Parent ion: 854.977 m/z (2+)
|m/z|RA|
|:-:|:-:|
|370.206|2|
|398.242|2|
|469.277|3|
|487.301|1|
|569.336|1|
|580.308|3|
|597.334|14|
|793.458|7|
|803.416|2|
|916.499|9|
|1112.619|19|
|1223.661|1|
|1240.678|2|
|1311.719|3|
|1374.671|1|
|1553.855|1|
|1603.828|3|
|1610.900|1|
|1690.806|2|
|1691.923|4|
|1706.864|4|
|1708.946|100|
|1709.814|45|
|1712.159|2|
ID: VGLQAQPVPEETVK[+86.0368]K, probability 0.35
Ions assigned: 916.499 is y7; 1112.619 is y9; 1240.678 is y10; 1311.719 is y11; 398.242 is b4; 469.277 is b5; 597.334 is b6; 793.458 is b8; 1223.661 is y10-NH3; 580.308 is b6-NH3; 1708.946 is precursor; 370.206 is GLQA internal

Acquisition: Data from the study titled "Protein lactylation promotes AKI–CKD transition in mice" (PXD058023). This one is from Mus musculus. Sample conditions: material: kidney. Digestion protease: trypsin. The spectra were recorded on timsTOF Pro. The peak lists were processed by MaxQuant, which moves fragments of known charge to their 1+ m/z.